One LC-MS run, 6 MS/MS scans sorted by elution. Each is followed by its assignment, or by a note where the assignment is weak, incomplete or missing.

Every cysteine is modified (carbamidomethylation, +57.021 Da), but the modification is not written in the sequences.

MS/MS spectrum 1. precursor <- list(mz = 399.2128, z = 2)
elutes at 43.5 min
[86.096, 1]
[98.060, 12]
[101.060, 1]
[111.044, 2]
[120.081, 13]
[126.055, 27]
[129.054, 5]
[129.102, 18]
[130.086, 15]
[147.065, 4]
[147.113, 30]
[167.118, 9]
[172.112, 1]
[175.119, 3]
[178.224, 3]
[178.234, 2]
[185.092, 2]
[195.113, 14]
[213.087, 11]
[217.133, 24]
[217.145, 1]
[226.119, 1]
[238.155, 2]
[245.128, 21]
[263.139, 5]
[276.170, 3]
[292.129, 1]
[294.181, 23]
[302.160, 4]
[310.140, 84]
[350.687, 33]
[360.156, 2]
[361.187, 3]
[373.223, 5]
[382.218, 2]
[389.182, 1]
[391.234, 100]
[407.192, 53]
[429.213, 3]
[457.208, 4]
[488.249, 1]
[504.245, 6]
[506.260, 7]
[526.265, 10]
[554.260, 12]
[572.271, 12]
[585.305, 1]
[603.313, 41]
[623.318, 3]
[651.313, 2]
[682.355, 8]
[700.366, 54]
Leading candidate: PPPDPFK (confidence 99%)
Elemental formula: C39H56N8O10
Calculated mass: 796.4119 Da
Precursor error: -1.1 ppm
Bond coverage: 6 of 6
Precursor neutral mass: 796.411 Da
Interpreted peaks:
[86.096, 1] unassigned
[98.060, 12] unassigned
[101.060, 1] unassigned
[111.044, 2] unassigned
[120.081, 13] Imm-F
[126.055, 27] unassigned
[129.054, 5] unassigned
[129.102, 18] y1-H2O+
[130.086, 15] y1-NH3+
[147.065, 4] unassigned
[147.113, 30] y1+
[167.118, 9] a2+
[172.112, 1] unassigned
[175.119, 3] unassigned
[178.224, 3] unassigned
[178.234, 2] unassigned
[185.092, 2] int. PD-CO
[195.113, 14] b2+
[213.087, 11] int. PD
[217.133, 24] int. PF-CO
[217.145, 1] unassigned
[226.119, 1] unassigned
[238.155, 2] unassigned
[245.128, 21] int. PF
[263.139, 5] unassigned
[276.170, 3] y2-H2O+
[292.129, 1] unassigned
[294.181, 23] y2+
[302.160, 4] y5++
[310.140, 84] int. PPD
[350.687, 33] y6++
[360.156, 2] int. DPF
[361.187, 3] unassigned
[373.223, 5] y3-H2O+
[382.218, 2] unassigned
[389.182, 1] b4-H2O+
[391.234, 100] y3+
[407.192, 53] b4+
[429.213, 3] unassigned
[457.208, 4] int. PDPF
[488.249, 1] y4-H2O+
[504.245, 6] b5+
[506.260, 7] y4+
[526.265, 10] unassigned
[554.260, 12] int. PPDPF
[572.271, 12] unassigned
[585.305, 1] y5-H2O+
[603.313, 41] y5+
[623.318, 3] a6+
[651.313, 2] b6+
[682.355, 8] y6-H2O+
[700.366, 54] y6+

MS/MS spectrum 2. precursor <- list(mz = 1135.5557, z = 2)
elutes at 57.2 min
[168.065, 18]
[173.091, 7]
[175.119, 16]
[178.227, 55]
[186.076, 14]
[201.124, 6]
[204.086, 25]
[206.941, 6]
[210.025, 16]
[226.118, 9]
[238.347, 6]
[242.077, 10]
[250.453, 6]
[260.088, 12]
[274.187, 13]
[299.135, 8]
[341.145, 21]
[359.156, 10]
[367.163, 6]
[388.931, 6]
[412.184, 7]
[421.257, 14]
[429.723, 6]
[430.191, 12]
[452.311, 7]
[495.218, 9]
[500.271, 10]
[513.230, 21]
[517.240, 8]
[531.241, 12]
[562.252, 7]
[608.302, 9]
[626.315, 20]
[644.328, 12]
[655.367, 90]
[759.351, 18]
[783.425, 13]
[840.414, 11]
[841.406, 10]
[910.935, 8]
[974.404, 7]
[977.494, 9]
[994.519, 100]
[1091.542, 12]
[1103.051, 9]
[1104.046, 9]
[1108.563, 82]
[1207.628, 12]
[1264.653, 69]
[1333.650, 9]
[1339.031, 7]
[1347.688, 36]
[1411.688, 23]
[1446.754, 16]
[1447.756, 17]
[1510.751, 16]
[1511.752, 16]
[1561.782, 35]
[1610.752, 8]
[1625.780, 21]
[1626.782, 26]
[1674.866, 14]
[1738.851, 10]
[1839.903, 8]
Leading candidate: DGSVATLDVM[+15.9949]GVNPNQPHFVR via the M+1 peak (confidence 99%)
Elemental formula: C97H153N29O32S
Calculated mass: 2268.0957 Da
Bond coverage: 16 of 20
Precursor neutral mass: 2269.097 Da (M+1 peak)
Interpreted peaks:
[168.065, 18] unassigned
[173.091, 7] int. AT
[175.119, 16] y1+
[178.227, 55] unassigned
[186.076, 14] unassigned
[201.124, 6] unassigned
[204.086, 25] unassigned
[206.941, 6] unassigned
[210.025, 16] unassigned
[226.118, 9] int. QP
[238.347, 6] unassigned
[242.077, 10] b3-H2O+
[250.453, 6] unassigned
[260.088, 12] b3+
[274.187, 13] y2+
[299.135, 8] unassigned
[341.145, 21] b4-H2O+
[359.156, 10] b4+
[367.163, 6] unassigned
[388.931, 6] unassigned
[412.184, 7] b5-H2O+
[421.257, 14] y3+
[429.723, 6] unassigned
[430.191, 12] b5+
[452.311, 7] unassigned
[495.218, 9] unassigned
[500.271, 10] unassigned
[513.230, 21] b6-H2O+
[517.240, 8] unassigned
[531.241, 12] b6+
[562.252, 7] unassigned
[608.302, 9] unassigned
[626.315, 20] b7-H2O+
[644.328, 12] b7+
[655.367, 90] y5+
[759.351, 18] b8+
[783.425, 13] y6+
[840.414, 11] b9-H2O+
[841.406, 10] unassigned
[910.935, 8] unassigned
[974.404, 7] unassigned
[977.494, 9] y8-NH3+
[994.519, 100] y8+
[1091.542, 12] y9-NH3+
[1103.051, 9] precursor-CH4SO++
[1104.046, 9] unassigned
[1108.563, 82] y9+
[1207.628, 12] y10+
[1264.653, 69] y11+
[1333.650, 9] unassigned
[1339.031, 7] unassigned
[1347.688, 36] y12-CH4SO+
[1411.688, 23] y12+
[1446.754, 16] y13-CH4SO+
[1447.756, 17] y13-CH4SO+ isotope
[1510.751, 16] y13+
[1511.752, 16] y13+ isotope
[1561.782, 35] y14-CH4SO+
[1610.752, 8] unassigned
[1625.780, 21] y14+
[1626.782, 26] y14+ isotope
[1674.866, 14] y15-CH4SO+
[1738.851, 10] y15+
[1839.903, 8] y16+

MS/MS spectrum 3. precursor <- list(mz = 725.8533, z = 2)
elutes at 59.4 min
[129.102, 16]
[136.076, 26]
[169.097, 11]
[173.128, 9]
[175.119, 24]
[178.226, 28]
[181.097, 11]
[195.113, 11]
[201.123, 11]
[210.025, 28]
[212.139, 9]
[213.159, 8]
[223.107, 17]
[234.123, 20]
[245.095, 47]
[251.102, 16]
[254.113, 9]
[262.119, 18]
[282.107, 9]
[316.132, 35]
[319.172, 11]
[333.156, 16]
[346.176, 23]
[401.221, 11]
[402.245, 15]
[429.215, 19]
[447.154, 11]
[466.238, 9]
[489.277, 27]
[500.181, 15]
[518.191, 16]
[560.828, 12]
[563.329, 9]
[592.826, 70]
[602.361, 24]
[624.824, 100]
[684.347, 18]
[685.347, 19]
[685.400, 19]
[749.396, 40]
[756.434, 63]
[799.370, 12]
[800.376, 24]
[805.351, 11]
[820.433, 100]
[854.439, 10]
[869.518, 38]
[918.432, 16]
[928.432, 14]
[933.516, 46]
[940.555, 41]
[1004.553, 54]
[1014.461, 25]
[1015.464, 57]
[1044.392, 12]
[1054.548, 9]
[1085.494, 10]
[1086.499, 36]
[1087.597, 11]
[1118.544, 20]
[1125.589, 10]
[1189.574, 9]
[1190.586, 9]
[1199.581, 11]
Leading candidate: NFASLLDSM[+15.9949]SPPR (confidence 45%)
Precursor neutral mass: 1449.692 Da
Interpreted peaks:
[129.102, 16] unassigned
[136.076, 26] unassigned
[169.097, 11] unassigned
[173.128, 9] unassigned
[175.119, 24] y1+
[178.226, 28] unassigned
[181.097, 11] unassigned
[195.113, 11] unassigned
[201.123, 11] unassigned
[210.025, 28] unassigned
[212.139, 9] unassigned
[213.159, 8] unassigned
[223.107, 17] unassigned
[234.123, 20] a2+
[245.095, 47] b2-NH3+
[251.102, 16] unassigned
[254.113, 9] unassigned
[262.119, 18] b2+
[282.107, 9] unassigned
[316.132, 35] b3-NH3+
[319.172, 11] unassigned
[333.156, 16] b3+
[346.176, 23] unassigned
[401.221, 11] unassigned
[402.245, 15] unassigned
[429.215, 19] unassigned
[447.154, 11] unassigned
[466.238, 9] unassigned
[489.277, 27] unassigned
[500.181, 15] unassigned
[518.191, 16] unassigned
[560.828, 12] unassigned
[563.329, 9] unassigned
[592.826, 70] unassigned
[602.361, 24] unassigned
[624.824, 100] unassigned
[684.347, 18] unassigned
[685.347, 19] unassigned
[685.400, 19] unassigned
[749.396, 40] unassigned
[756.434, 63] unassigned
[799.370, 12] unassigned
[800.376, 24] unassigned
[805.351, 11] y7+
[820.433, 100] unassigned
[854.439, 10] y8-CH4SO+
[869.518, 38] unassigned
[918.432, 16] y8+
[928.432, 14] unassigned
[933.516, 46] unassigned
[940.555, 41] unassigned
[1004.553, 54] unassigned
[1014.461, 25] unassigned
[1015.464, 57] unassigned
[1044.392, 12] unassigned
[1054.548, 9] y10-CH4SO+
[1085.494, 10] unassigned
[1086.499, 36] unassigned
[1087.597, 11] unassigned
[1118.544, 20] y10+
[1125.589, 10] y11-CH4SO+
[1189.574, 9] y11+
[1190.586, 9] y11+ isotope
[1199.581, 11] unassigned

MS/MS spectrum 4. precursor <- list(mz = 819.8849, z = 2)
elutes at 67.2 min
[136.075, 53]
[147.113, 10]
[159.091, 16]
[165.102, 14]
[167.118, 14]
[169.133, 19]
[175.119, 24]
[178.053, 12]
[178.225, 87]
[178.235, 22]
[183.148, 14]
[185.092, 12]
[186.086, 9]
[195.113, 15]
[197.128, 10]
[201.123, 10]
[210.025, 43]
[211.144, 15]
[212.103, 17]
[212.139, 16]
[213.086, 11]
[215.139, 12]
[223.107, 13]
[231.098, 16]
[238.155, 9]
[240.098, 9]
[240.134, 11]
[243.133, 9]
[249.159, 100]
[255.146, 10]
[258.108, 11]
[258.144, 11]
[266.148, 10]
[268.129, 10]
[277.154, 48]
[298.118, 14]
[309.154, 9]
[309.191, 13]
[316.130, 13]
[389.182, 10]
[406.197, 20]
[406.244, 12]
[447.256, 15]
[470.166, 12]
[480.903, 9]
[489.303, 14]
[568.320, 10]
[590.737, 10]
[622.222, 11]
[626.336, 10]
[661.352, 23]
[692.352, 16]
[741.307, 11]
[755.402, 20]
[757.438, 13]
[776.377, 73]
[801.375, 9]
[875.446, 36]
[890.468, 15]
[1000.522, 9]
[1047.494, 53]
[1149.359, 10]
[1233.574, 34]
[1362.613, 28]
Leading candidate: YIEWGDVN[+0.9840]GDGALTK (confidence 99%)
Elemental formula: C73H107N17O26
Calculated mass: 1637.7573 Da
Precursor error: -1.3 ppm
Bond coverage: 8 of 14
Precursor neutral mass: 1637.755 Da
Interpreted peaks:
[136.075, 53] Imm-Y
[147.113, 10] y1+
[159.091, 16] Imm-W
[165.102, 14] unassigned
[167.118, 14] unassigned
[169.133, 19] unassigned
[175.119, 24] unassigned
[178.053, 12] unassigned
[178.225, 87] unassigned
[178.235, 22] unassigned
[183.148, 14] unassigned
[185.092, 12] unassigned
[186.086, 9] unassigned
[195.113, 15] unassigned
[197.128, 10] int. LT-H2O
[201.123, 10] unassigned
[210.025, 43] unassigned
[211.144, 15] unassigned
[212.103, 17] unassigned
[212.139, 16] unassigned
[213.086, 11] unassigned
[215.139, 12] int. LT
[223.107, 13] unassigned
[231.098, 16] unassigned
[238.155, 9] unassigned
[240.098, 9] unassigned
[240.134, 11] unassigned
[243.133, 9] int. IE
[249.159, 100] a2+
[255.146, 10] unassigned
[258.108, 11] unassigned
[258.144, 11] unassigned
[266.148, 10] unassigned
[268.129, 10] unassigned
[277.154, 48] b2+
[298.118, 14] int. EW-H2O
[309.154, 9] unassigned
[309.191, 13] unassigned
[316.130, 13] int. EW
[389.182, 10] unassigned
[406.197, 20] b3+
[406.244, 12] unassigned
[447.256, 15] unassigned
[470.166, 12] unassigned
[480.903, 9] unassigned
[489.303, 14] y5+
[568.320, 10] unassigned
[590.737, 10] unassigned
[622.222, 11] unassigned
[626.336, 10] unassigned
[661.352, 23] y7+
[692.352, 16] unassigned
[741.307, 11] unassigned
[755.402, 20] unassigned
[757.438, 13] unassigned
[776.377, 73] y8+
[801.375, 9] unassigned
[875.446, 36] y9+
[890.468, 15] unassigned
[1000.522, 9] unassigned
[1047.494, 53] y11+
[1149.359, 10] unassigned
[1233.574, 34] y12+
[1362.613, 28] y13+

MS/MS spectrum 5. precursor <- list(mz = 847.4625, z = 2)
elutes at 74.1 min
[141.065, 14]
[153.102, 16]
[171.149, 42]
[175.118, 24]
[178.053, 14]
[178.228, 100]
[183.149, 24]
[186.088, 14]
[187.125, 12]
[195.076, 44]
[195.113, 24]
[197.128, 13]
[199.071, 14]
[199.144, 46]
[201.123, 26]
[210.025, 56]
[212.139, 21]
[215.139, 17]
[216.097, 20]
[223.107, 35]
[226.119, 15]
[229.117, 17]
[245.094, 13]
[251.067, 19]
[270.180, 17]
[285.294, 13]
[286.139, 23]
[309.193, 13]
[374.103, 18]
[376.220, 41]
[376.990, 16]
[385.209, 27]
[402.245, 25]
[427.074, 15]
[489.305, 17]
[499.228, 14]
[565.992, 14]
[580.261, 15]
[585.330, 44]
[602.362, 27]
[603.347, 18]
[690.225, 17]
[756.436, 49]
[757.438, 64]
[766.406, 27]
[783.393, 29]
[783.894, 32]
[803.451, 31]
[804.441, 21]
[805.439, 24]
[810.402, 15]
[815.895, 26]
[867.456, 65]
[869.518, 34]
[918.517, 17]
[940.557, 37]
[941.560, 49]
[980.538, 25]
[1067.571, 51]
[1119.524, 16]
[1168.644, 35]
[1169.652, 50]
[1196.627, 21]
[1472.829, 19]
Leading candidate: VVADLQSLTYNIGATK via the M+1 peak (confidence 99%)
Elemental formula: C75H125N19O25
Calculated mass: 1691.9094 Da
Bond coverage: 10 of 15
Precursor neutral mass: 1692.910 Da (M+1 peak)
Interpreted peaks:
[141.065, 14] unassigned
[153.102, 16] unassigned
[171.149, 42] a2+
[175.118, 24] unassigned
[178.053, 14] unassigned
[178.228, 100] unassigned
[183.149, 24] unassigned
[186.088, 14] unassigned
[187.125, 12] unassigned
[195.076, 44] unassigned
[195.113, 24] unassigned
[197.128, 13] unassigned
[199.071, 14] unassigned
[199.144, 46] b2+
[201.123, 26] unassigned
[210.025, 56] unassigned
[212.139, 21] unassigned
[215.139, 17] unassigned
[216.097, 20] unassigned
[223.107, 35] unassigned
[226.119, 15] unassigned
[229.117, 17] unassigned
[245.094, 13] unassigned
[251.067, 19] unassigned
[270.180, 17] b3+
[285.294, 13] unassigned
[286.139, 23] int. VAD
[309.193, 13] unassigned
[374.103, 18] unassigned
[376.220, 41] y4+
[376.990, 16] unassigned
[385.209, 27] b4+
[402.245, 25] unassigned
[427.074, 15] unassigned
[489.305, 17] y5+
[499.228, 14] unassigned
[565.992, 14] unassigned
[580.261, 15] unassigned
[585.330, 44] y6-H2O+
[602.362, 27] unassigned
[603.347, 18] y6+
[690.225, 17] unassigned
[756.436, 49] unassigned
[757.438, 64] unassigned
[766.406, 27] y7+
[783.393, 29] unassigned
[783.894, 32] unassigned
[803.451, 31] unassigned
[804.441, 21] unassigned
[805.439, 24] unassigned
[810.402, 15] unassigned
[815.895, 26] unassigned
[867.456, 65] y8+
[869.518, 34] unassigned
[918.517, 17] unassigned
[940.557, 37] unassigned
[941.560, 49] unassigned
[980.538, 25] y9+
[1067.571, 51] y10+
[1119.524, 16] unassigned
[1168.644, 35] unassigned
[1169.652, 50] unassigned
[1196.627, 21] unassigned
[1472.829, 19] unassigned

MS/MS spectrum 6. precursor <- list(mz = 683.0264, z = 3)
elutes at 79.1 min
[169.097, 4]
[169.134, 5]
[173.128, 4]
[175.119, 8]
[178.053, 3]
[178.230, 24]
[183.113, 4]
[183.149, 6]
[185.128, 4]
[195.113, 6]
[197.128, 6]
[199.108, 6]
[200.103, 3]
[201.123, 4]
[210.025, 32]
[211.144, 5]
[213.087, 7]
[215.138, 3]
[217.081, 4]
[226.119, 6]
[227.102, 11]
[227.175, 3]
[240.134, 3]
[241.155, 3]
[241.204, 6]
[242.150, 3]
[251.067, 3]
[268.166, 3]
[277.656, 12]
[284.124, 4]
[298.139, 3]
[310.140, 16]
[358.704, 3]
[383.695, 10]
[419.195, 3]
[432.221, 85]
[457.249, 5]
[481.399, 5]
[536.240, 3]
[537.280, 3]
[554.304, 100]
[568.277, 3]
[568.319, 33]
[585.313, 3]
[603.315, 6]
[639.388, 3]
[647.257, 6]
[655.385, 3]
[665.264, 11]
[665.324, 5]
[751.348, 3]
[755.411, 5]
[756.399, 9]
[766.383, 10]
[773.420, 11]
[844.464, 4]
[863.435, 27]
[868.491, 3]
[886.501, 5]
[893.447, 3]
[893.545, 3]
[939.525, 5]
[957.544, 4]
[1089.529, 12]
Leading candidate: QLITM[+15.9949]LGLAPEPPDPPAGGR via the M+1 peak (confidence 99%)
Elemental formula: C90H148N24O28S
Calculated mass: 2045.0616 Da
Bond coverage: 10 of 19
Precursor neutral mass: 2046.057 Da (M+1 peak)
Interpreted peaks:
[169.097, 4] int. AP
[169.134, 5] unassigned
[173.128, 4] unassigned
[175.119, 8] y1+
[178.053, 3] unassigned
[178.230, 24] unassigned
[183.113, 4] unassigned
[183.149, 6] unassigned
[185.128, 4] int. LA
[195.113, 6] int. PP
[197.128, 6] int. IT-H2O
[199.108, 6] int. PE-CO
[200.103, 3] unassigned
[201.123, 4] unassigned
[210.025, 32] unassigned
[211.144, 5] unassigned
[213.087, 7] int. PD
[215.138, 3] int. IT
[217.081, 4] unassigned
[226.119, 6] int. PAG
[227.102, 11] int. PE
[227.175, 3] int. LI
[240.134, 3] unassigned
[241.155, 3] unassigned
[241.204, 6] unassigned
[242.150, 3] b2+
[251.067, 3] unassigned
[268.166, 3] unassigned
[277.656, 12] y6++
[284.124, 4] unassigned
[298.139, 3] int. APE
[310.140, 16] int. PPD
[358.704, 3] unassigned
[383.695, 10] y8++
[419.195, 3] int. TM[+15.9949]LG
[432.221, 85] y9++
[457.249, 5] y5+
[481.399, 5] unassigned
[536.240, 3] unassigned
[537.280, 3] y6-NH3+
[554.304, 100] y6+
[568.277, 3] unassigned
[568.319, 33] unassigned
[585.313, 3] unassigned
[603.315, 6] b5+
[639.388, 3] unassigned
[647.257, 6] unassigned
[655.385, 3] unassigned
[665.264, 11] unassigned
[665.324, 5] unassigned
[751.348, 3] unassigned
[755.411, 5] b7-H2O+
[756.399, 9] b7-NH3+
[766.383, 10] y8+
[773.420, 11] b7+
[844.464, 4] unassigned
[863.435, 27] y9+
[868.491, 3] b8-H2O+
[886.501, 5] b8+
[893.447, 3] unassigned
[893.545, 3] b9-CH4SO+
[939.525, 5] b9-H2O+
[957.544, 4] b9+
[1089.529, 12] y11+

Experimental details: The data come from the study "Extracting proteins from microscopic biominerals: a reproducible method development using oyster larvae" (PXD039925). The sample under study is from Magallana hongkongensis. Method development for extracting proteins from microscopic biominerals, using the larval shells of the Hong Kong oyster. Shell proteins were extracted and analysed by bottom-up proteomics to establish a reproducible workflow. The digest was prepared with trypsin. Instrument: Orbitrap Fusion Lumos (fragmentation by HCD).